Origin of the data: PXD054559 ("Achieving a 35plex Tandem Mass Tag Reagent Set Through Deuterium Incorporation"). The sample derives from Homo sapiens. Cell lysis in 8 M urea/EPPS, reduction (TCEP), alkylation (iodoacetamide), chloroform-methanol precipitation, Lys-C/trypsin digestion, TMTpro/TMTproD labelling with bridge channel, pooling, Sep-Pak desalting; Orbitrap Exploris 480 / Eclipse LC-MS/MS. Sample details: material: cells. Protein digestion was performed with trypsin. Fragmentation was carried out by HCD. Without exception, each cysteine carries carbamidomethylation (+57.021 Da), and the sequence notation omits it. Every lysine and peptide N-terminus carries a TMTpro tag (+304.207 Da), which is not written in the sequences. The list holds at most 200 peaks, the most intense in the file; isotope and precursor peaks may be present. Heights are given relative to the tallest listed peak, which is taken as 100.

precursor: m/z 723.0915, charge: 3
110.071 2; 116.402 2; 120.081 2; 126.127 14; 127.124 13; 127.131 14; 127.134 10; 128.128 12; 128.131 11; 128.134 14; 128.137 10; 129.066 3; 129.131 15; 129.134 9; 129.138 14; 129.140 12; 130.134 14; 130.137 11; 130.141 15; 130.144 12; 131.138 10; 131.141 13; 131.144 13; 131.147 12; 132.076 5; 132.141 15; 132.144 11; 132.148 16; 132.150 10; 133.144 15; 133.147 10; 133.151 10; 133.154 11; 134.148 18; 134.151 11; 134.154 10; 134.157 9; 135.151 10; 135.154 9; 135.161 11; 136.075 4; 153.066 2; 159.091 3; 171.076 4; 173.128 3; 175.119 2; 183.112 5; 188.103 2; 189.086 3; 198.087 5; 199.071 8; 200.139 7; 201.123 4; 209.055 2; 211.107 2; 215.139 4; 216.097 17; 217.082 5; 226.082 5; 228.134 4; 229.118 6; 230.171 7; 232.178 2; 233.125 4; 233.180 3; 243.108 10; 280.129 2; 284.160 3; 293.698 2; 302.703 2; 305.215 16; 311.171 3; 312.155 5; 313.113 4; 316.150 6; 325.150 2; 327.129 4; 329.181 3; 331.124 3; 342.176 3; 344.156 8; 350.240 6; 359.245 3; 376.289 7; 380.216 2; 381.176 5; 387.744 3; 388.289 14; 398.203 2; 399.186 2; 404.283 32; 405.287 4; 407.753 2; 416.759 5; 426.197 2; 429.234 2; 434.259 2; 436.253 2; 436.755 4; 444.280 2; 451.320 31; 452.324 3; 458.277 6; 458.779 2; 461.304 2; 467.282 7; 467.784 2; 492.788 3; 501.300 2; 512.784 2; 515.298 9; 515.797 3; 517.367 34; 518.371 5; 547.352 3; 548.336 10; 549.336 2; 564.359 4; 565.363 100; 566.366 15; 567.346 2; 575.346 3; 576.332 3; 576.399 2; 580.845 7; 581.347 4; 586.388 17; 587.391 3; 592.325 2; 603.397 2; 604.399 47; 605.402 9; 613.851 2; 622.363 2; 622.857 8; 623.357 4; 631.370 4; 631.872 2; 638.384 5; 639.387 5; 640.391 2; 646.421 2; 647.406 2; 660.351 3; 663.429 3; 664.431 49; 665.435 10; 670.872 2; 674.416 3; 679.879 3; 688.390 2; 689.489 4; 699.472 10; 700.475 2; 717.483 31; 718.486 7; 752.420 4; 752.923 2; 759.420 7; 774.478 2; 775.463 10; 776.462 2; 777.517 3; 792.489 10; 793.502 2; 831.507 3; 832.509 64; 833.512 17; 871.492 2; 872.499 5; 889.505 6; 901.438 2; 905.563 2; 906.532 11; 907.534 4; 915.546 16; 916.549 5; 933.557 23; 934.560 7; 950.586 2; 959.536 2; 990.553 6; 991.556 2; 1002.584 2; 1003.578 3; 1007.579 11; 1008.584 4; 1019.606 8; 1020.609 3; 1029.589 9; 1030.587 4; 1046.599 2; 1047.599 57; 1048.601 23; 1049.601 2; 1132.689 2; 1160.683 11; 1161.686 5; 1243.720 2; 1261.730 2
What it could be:
* VLSLDTNITNQVNK [99%]
PTMs: only the fixed ones
Calculated mass: 2166.2505 Da
Precursor error: +1.0 ppm
Intensity explained: 82%
Cleavages seen: 13 of 13
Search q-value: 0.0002
Neutral mass: 2166.253 Da
Order not shown by the fragments: none
Peak annotations:
tag reporter	126.127
tag reporter	127.124
tag reporter	127.131
tag reporter	127.134
tag reporter	128.128
tag reporter	128.131
tag reporter	128.134
tag reporter	128.137
tag reporter	129.131
tag reporter	129.134
tag reporter	129.138
tag reporter	129.140
tag reporter	130.134
tag reporter	130.137
tag reporter	130.141
tag reporter	130.144
tag reporter	131.138
tag reporter	131.141
tag reporter	131.144
tag reporter	131.147
tag reporter	132.141
tag reporter	132.144
tag reporter	132.148
tag reporter	132.150
tag reporter	133.144
tag reporter	133.147
tag reporter	133.151
tag reporter	133.154
tag reporter	134.148
tag reporter	134.151
tag reporter	134.154
tag reporter	134.157
tag reporter	135.151
tag reporter	135.154
tag reporter	135.161
int(LS-28)	173.128
int(LS-18)	183.112
int(TN-28)	188.103
int(DT-28)	189.086
int(TN-18)	198.087
int(DT-18)	199.071
int(NI-28)	200.139
int(LS)	201.123
int(IT)	215.139
int(TN)	216.097
int(DT)	217.082
int(NI)	228.134
int(LD)	229.118
int(NQ)	243.108
tag ion	305.215
int(TNI-18)	311.171
int(DTN-18)	313.113
int(SLD)	316.150
int(TNI)	329.181
int(DTN)	331.124
int(NQV)	342.176
int(TNQ)	344.156
a1	376.289
b1	404.283
b1 iso1	405.287
int(LSLD)	429.234
y1	451.320
y1 iso1	452.324
b2	517.367
b2 iso1	518.371
y2-18	547.352
y2-17	548.336
y2-17 iso1	549.336
y2	565.363
y2 iso1	566.366
a3	576.399
b3-18	586.388
b3-18 iso1	587.391
b3	604.399
b3 iso1	605.402
y3-18	646.421
y3-17	647.406
y3	664.431
y3 iso1	665.435
a4	689.489
b4-18	699.472
b4-18 iso1	700.475
b4	717.483
b4 iso1	718.486
y4-18	774.478
y4-17	775.463
y4-17 iso1	776.462
y4	792.489
b5	832.509
b5 iso1	833.512
y5-17	889.505
a6	905.563
y5	906.532
y5 iso1	907.534
b6-18	915.546
b6-18 iso1	916.549
b6	933.557
b6 iso1	934.560
y6-17	990.553
y6-17 iso1	991.556
y6	1007.579
y6 iso1	1008.584
a7	1019.606
a7 iso1	1020.609
b7-18	1029.589
b7-18 iso1	1030.587
b7	1047.599
b7 iso1	1048.601
b7 iso2	1049.601
a8	1132.689
b8	1160.683
b8 iso1	1161.686
b9-18	1243.720
b9	1261.730